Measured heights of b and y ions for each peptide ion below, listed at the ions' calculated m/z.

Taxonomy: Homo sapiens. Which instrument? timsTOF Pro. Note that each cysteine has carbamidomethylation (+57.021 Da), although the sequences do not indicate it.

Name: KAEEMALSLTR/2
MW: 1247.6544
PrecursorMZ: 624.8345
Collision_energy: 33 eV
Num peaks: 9
476.283 53 y4+
589.367 25 y5+
660.404 100 y6+
773.386 40 b7+
791.444 55 y7+
860.418 73 b8+
920.487 35 y8+
1049.530 76 y9+
1120.567 45 y10+

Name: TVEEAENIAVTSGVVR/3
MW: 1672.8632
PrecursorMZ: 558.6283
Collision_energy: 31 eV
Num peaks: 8
517.309 71 y5+
618.357 100 y6+
659.288 85 b6+
717.425 82 y7+
773.331 97 b7+
788.462 22 y8+
886.415 93 b8+
1144.632 10 y11+

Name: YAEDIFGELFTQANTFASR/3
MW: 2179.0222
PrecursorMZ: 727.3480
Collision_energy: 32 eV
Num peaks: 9
235.108 37 b2+
447.725 74 y8++
695.347 99 y6+
739.330 6 b6+
766.384 19 y7+
851.433 100 y15++
894.443 41 y8+
995.490 39 y9+
1142.559 30 y10+

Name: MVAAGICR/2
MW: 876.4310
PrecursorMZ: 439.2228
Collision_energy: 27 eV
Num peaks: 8
231.116 3 b2+
302.153 3 b3+
335.150 3 y2+
448.234 3 y3+
505.255 12 y4+
576.292 15 y5+
647.329 100 y6+
746.398 23 y7+